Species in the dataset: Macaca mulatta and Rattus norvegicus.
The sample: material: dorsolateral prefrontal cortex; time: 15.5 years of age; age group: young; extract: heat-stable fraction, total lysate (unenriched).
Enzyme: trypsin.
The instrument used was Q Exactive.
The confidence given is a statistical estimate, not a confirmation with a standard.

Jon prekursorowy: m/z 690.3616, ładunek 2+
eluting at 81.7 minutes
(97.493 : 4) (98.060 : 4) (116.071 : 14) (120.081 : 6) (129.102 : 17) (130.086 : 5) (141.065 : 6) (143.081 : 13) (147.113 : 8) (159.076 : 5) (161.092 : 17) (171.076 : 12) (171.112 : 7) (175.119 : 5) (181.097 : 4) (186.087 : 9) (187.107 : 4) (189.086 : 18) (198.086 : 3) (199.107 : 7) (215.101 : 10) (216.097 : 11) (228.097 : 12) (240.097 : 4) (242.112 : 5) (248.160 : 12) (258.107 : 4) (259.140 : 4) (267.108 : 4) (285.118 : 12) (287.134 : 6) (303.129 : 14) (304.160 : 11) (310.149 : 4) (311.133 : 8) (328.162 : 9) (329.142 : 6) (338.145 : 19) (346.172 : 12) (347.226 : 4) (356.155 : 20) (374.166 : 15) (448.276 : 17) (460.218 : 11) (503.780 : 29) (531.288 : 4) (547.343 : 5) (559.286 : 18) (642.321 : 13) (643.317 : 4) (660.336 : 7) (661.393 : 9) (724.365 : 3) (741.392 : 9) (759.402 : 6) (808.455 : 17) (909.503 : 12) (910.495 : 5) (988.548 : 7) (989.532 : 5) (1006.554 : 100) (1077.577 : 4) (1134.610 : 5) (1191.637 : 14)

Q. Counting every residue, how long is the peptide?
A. Length: 14 residues.

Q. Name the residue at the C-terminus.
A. K, that is, lysine.

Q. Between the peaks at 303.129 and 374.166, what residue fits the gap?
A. The gap comes to 71.037. The residue that fits is alanine (A), residue mass 71.037.

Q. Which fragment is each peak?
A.
y(1): 147.113
y(2): 248.160
y(3): 347.226
y(4): 448.276
y(5): 547.343
y(6): 661.393
y(7): 808.455
y(8): 909.503
y(9): 1006.554
y(9)^2: 503.780
y(11): 1134.610
y(12): 1191.637
b(2): 189.086
b(4): 303.129
b(5): 374.166
y(1)-H2O: 129.102
y(1)-NH3: 130.086
y(9)-H2O: 988.548
y(9)-NH3: 989.532
b(2)-H2O: 171.076
b(3)-H2O: 228.097
b(4)-H2O: 285.118
b(5)-H2O: 356.155
a(2): 161.092
a(5): 346.172
int(TG-H2O): 141.065
int(TG): 159.076
int(PT-CO): 171.112
int(PT-H2O): 181.097
int(GGA): 186.087
int(TGG-H2O): 198.086
int(PT): 199.107
int(TGG): 216.097
int(TGGA): 287.134
int(PTFN): 460.218
int(PTFNV): 559.286
int(PTFNVT): 660.336
F immonium: 120.081

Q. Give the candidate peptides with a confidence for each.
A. STGGAPTFNVTVTK
Match confidence: secure, 99%

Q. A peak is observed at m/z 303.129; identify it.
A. m/z 303.129 is identified as b(4), representing the first 4 residues (STGG), charge 1+.

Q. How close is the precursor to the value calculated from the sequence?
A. Compared with the calculated m/z (690.3619), the error amounts to -0.4 ppm.

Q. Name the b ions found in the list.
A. b2, b4 and b5.

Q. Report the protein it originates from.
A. Profilin (PFN1, F7H2A5, Macaca mulatta), residues 92 to 105; number of other genes with the same peptide: 1.